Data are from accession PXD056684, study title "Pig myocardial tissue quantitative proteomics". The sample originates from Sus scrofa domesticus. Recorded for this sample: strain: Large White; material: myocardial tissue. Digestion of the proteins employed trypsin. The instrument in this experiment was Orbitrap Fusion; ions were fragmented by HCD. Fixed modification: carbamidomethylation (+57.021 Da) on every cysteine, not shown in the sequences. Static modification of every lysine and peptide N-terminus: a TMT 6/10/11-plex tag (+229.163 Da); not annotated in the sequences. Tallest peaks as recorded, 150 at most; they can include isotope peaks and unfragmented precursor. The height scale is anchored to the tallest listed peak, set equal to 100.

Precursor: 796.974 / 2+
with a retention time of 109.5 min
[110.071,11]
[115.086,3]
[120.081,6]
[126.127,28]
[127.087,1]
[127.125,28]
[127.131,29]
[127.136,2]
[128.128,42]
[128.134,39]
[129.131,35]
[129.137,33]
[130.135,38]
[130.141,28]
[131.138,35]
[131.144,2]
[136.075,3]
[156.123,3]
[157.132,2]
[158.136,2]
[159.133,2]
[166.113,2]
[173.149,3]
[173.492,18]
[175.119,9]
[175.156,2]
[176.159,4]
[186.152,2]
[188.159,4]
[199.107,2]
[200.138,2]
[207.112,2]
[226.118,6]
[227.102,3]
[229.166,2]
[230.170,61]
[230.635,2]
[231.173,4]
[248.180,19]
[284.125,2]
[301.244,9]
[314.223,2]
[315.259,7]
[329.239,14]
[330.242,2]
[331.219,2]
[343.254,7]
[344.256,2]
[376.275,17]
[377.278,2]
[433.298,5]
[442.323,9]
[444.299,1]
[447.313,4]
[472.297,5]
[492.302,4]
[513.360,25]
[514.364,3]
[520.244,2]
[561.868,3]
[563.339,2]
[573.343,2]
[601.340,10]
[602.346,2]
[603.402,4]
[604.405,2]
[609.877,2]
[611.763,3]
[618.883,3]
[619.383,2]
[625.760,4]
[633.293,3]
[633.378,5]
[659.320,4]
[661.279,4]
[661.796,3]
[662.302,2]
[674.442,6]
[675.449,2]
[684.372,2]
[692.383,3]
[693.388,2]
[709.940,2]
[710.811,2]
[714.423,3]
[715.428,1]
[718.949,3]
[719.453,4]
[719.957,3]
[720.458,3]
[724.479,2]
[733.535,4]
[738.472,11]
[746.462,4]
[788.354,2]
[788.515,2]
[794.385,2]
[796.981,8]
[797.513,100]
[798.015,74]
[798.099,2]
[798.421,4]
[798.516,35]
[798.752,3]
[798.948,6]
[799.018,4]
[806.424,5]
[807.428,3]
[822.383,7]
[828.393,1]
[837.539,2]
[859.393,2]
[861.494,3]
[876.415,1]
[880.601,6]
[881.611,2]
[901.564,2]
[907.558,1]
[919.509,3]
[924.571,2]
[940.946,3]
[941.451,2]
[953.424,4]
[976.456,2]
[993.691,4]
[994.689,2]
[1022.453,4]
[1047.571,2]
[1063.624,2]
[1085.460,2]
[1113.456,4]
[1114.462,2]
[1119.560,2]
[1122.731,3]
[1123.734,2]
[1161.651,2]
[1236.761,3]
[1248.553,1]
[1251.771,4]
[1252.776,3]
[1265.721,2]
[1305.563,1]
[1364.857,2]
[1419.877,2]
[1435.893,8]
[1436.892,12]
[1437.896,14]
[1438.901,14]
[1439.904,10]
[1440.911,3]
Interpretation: VYAENIAGIGK
Reliability: fairly confident
Mods: only the fixed ones; Elemental formula: C67[13C]8H123N15[15N]2O20; Explained intensity: 43%; Bonds covered: 10 of 10; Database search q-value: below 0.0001; Neutral mass: 1591.933 Da
Peak annotations:
376.275,y1
433.298,y2
603.402,y4
674.442,y5
901.564,y7
329.239,b1
492.302,b2
563.339,b3
692.383,b4
806.424,b5
919.509,b6
1047.571,b8
301.244,a1
136.075,immonium Y
230.170,cleaved tag
126.127,tag reporter
127.125,tag reporter
127.131,tag reporter
127.136,tag reporter
128.128,tag reporter
128.134,tag reporter
129.131,tag reporter
129.137,tag reporter
130.135,tag reporter
130.141,tag reporter
131.138,tag reporter
131.144,tag reporter
231.173,cleaved tag M+1
330.242,b1 M+1
377.278,y1 M+1
604.405,y4 M+1
675.449,y5 M+1
693.388,b4 M+1
807.428,b5 M+1
Apparently also in the isolation window: IEEIFKK (2+), giving b2 472.297, b3 601.340, b4 714.423, y2 733.535, b5 861.494, y3 880.601, y4 993.691, y5 1122.731, y6 1251.771